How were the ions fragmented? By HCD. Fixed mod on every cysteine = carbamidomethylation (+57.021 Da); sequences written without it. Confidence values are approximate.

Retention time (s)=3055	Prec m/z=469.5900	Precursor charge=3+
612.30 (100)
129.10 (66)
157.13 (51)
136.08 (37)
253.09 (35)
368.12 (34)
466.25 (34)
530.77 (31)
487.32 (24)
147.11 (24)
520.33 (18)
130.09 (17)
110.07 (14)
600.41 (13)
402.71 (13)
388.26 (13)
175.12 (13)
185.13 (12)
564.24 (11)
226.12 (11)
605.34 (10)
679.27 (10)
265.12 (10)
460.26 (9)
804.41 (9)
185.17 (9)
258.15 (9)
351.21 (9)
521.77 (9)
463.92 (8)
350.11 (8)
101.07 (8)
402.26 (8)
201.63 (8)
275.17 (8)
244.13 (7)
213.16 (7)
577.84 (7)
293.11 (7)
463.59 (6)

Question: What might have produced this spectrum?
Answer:
  DHDPVDKIVLQK (90%)

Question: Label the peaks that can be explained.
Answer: {"101.07": "immonium Q", "110.07": "immonium H", "129.10": "y(1)-H2O", "130.09": "y(1)-NH3", "147.11": "y(1)", "253.09": "b(2)", "258.15": "y(2)-NH3", "275.17": "y(2)", "350.11": "b(3)-H2O", "368.12": "b(3)", "388.26": "y(3)", "463.59": "p-H2O+++", "463.92": "p-NH3+++", "487.32": "y(4)", "520.33": "y(9)++", "564.24": "b(5)", "577.84": "y(10)++", "600.41": "y(5)", "679.27": "b(6)"}

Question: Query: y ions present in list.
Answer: y1, y2, y3, y4, y5, y9 and y10.

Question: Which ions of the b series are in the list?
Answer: b2, b3, b5 and b6.